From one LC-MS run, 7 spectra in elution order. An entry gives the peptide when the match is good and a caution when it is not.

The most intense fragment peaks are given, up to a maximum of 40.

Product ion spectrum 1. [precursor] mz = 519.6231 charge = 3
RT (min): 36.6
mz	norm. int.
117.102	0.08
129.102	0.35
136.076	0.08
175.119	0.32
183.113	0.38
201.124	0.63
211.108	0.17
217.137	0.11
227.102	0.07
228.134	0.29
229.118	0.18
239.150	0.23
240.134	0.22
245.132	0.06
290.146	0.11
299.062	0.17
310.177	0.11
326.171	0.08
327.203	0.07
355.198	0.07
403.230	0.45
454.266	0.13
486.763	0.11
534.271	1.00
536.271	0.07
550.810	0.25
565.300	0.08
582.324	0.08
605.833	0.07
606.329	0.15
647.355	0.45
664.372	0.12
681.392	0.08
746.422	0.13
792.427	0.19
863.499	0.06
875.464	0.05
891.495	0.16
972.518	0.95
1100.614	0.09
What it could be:
1. EVVQKPEVIMLDR isolated at M+1 (0.99)
Elemental formula: C68H118N18O21S
Theoretical neutral mass: 1554.8440 Da
Matched intensity: 79%
Neutral mass: 1555.847 Da (M+1 peak)
What each peak is:
mz,ion
534.271,y4
972.518,y8
201.124,a2
647.355,y5
403.230,y3
175.119,y1
228.134,internal-VQ
550.810,y9^2
792.427,b7-H2O
229.118,b2
211.108,b2-H2O
891.495,b8-H2O
606.329,y10-NH3^2
746.422,y6
454.266,internal-KPEV
664.372,y11^2
486.763,y8^2
290.146,y2
310.177,b3-H2O
217.137,internal-IM-CO
1100.614,y9
326.171,internal-PEV
681.392,b6
355.198,internal-KPE
327.203,internal-VVQ
605.833,y10-H2O^2
227.102,internal-PE
245.132,internal-IM
875.464,y7

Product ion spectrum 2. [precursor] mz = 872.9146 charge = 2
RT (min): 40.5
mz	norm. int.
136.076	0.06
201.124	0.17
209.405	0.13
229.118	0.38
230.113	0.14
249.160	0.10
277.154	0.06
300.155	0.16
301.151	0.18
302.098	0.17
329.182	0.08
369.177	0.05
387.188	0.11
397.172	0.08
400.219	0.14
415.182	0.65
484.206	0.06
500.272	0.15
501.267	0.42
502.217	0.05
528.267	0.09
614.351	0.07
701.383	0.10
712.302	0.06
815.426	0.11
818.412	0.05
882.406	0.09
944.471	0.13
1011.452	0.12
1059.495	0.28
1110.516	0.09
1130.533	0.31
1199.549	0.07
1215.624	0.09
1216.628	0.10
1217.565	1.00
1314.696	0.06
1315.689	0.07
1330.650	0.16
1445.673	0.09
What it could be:
1. LDADISADENSITVN(-17.03)GK (0.75)
Neutral mass: 1743.815 Da
What each peak is:
mz,ion
1217.565,y12
415.182,b4
501.267,y5
229.118,b2
1130.533,y11
1059.495,y10
301.151,y3
302.098,internal-DAD
201.124,a2
1330.650,y13
300.155,b3
500.272,a5
400.219,y4
944.471,y9
387.188,a4
815.426,y8
701.383,y7
528.267,b5
1445.673,y14
397.172,b4-H2O
1199.549,y12-H2O
614.351,y6

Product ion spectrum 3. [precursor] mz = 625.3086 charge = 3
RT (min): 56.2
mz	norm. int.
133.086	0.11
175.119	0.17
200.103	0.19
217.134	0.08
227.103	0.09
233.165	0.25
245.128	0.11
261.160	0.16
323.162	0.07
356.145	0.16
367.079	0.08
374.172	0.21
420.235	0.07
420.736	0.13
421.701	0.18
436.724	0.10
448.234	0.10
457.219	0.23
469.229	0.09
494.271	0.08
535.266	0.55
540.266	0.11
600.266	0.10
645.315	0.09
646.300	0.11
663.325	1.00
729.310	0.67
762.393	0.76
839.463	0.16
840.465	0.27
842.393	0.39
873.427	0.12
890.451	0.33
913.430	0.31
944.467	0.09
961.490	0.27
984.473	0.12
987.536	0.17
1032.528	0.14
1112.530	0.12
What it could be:
1. PFEPEELAAQVQSC(+57.02)LR (0.99)
Elemental formula: C81H128N22O27S
Theoretical neutral mass: 1872.9040 Da
Matched intensity: 78%
Neutral mass: 1872.904 Da
What each peak is:
mz,ion
663.325,y5
762.393,y6
729.310,b6
535.266,y4
842.393,b7
890.451,y7
913.430,b8
961.490,y8
374.172,b3
200.103,internal-AQ
175.119,y1
356.145,internal-EPE
1032.528,y9
984.473,b9
873.427,y7-NH3
1112.530,b10
540.266,internal-PEELA
245.128,b2
646.300,y5-NH3
436.724,y7-H2O^2
448.234,y3
600.266,b5
469.229,internal-PEEL
645.315,y5-H2O
944.467,y8-NH3
227.103,internal-EP
217.134,a2
323.162,y5-H2O^2

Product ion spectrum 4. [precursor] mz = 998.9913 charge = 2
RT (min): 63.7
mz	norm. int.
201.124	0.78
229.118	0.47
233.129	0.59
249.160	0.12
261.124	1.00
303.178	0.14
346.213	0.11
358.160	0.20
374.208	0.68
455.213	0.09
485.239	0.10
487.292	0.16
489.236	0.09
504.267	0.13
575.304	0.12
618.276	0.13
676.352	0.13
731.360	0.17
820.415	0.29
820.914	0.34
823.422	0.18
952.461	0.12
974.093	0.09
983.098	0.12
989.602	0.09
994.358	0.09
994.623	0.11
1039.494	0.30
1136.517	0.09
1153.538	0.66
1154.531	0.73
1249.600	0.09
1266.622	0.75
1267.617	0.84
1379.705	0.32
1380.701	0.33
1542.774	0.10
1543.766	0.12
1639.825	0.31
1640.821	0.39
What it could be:
1. DLEPYIINSEFTALES(+27.99)K (0.85)
Elemental formula: C90H137N19O32
Theoretical neutral mass: 1995.9677 Da
Matched intensity: 85%
Neutral mass: 1995.968 Da
What each peak is:
mz,ion
261.124,internal-PY
1267.617,y11 iso1
201.124,a2
1266.622,y11
374.208,internal-PYI
1153.538,y10
233.129,internal-PY-CO
229.118,b2
1640.821,y14 iso1
820.914,y14^2 iso1
1380.701,y12 iso1
1379.705,y12
1639.825,y14
1039.494,y9
820.415,y14^2
358.160,b3
823.422,y7
731.360,b6
487.292,internal-PYII
618.276,b5
504.267,y4
676.352,y6
952.461,y8
575.304,y5
1543.766,y13 iso1
1542.774,y13
1249.600,y11-NH3
455.213,b4
1136.517,y10-NH3

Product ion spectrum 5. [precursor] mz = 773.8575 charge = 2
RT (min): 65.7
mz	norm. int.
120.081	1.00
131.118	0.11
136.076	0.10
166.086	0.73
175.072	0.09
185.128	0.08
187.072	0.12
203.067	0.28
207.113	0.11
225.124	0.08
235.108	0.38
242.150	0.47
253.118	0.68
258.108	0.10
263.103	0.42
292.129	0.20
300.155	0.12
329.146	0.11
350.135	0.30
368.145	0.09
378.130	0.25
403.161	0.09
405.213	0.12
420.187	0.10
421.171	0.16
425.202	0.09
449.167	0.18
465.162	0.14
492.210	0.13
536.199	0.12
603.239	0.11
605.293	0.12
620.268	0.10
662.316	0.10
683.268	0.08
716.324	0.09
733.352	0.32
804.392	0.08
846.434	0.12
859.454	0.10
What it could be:
1. IQYQEALADFDSF (0.99)
Elemental formula: C71H99N15O24
Theoretical neutral mass: 1545.6987 Da
Matched intensity: 89%
Neutral mass: 1545.700 Da
What each peak is:
mz,ion
120.081,immonium F
166.086,y1
253.118,y2
242.150,b2
263.103,internal-DF
235.108,y2-H2O
733.352,b6
350.135,y3-H2O
203.067,internal-DS
378.130,internal-DFD
292.129,internal-QY
449.167,internal-ADFD
421.171,internal-YQE
465.162,internal-DFDS
492.210,internal-YQEA
405.213,b3
846.434,b7
187.072,internal-AD
300.155,internal-LAD
329.146,internal-QEA
258.108,internal-QE
662.316,b5
136.076,immonium Y
420.187,internal-QYQ
175.072,internal-DS-CO
716.324,b6-NH3
403.161,internal-YQE-H2O
368.145,y3
185.128,internal-AL
225.124,b2-NH3
683.268,y6-H2O

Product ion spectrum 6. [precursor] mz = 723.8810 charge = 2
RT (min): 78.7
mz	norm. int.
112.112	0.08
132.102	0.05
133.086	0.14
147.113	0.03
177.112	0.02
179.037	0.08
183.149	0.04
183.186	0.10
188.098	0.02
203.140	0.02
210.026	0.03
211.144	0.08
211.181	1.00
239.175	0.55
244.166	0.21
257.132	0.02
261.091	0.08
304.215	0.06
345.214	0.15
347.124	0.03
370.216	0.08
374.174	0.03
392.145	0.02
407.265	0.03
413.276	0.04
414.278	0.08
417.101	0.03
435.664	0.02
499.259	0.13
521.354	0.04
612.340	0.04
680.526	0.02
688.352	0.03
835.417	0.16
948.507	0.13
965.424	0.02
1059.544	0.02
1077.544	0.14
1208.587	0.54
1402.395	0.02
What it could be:
1. (+26.02)-IVMELFDEVTPK (0.80)
Neutral mass: 1445.747 Da
What each peak is:
mz,ion
211.181,a2
239.175,b2
1208.587,y10
244.166,y2
835.417,y7
345.214,y3
1077.544,y9
499.259,b4
948.507,y8
370.216,b3
261.091,internal-ME
112.112,a1
612.340,b5
374.174,internal-MEL
147.113,y1
688.352,y6
1059.544,y9-H2O
392.145,internal-FDE

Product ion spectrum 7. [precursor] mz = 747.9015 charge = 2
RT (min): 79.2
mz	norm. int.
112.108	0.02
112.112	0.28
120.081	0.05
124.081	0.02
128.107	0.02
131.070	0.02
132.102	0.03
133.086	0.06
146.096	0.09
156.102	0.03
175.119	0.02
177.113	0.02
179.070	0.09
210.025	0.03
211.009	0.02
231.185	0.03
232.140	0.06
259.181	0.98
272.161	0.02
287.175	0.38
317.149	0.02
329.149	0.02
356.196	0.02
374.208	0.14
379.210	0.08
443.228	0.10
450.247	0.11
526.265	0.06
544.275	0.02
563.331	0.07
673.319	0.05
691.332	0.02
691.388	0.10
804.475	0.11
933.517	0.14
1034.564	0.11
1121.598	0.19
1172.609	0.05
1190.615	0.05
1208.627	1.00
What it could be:
1. (+26.02)-FLSSTELQIAFGR (0.65)
Neutral mass: 1493.788 Da
What each peak is:
mz,ion
1208.627,y11
259.181,a2
287.175,b2
1121.598,y10
374.208,b3
933.517,y8
804.475,y7
1034.564,y9
450.247,y4
443.228,b4-H2O
691.388,y6
146.096,a1
379.210,y3
563.331,y5
232.140,y2
120.081,immonium F
1190.615,y11-H2O
673.319,b6-H2O
544.275,b5-H2O
691.332,b6
356.196,b3-H2O
175.119,y1

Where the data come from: Material from Synechocystis sp. PCC 6803 substr. GT-I was analysed. Bead-beating lysis in 8 M urea/TEAB, DTT/CAA reduction-alkylation, Lys-C then trypsin digestion, C18 Sep-Pak cleanup; nanoLC on 50 cm C18 column, 90 min gradient, Q Exactive HF data-dependent Top 8 acquisition. Recorded for this sample: strain: PCC 6803 substrain GT-I; material: cells; medium: BG-11; setting: turbidostat photobioreactor, artificial day-night light regime, 7% CO2. The proteins underwent trypsin digestion. Instrument: Q Exactive HF, HCD.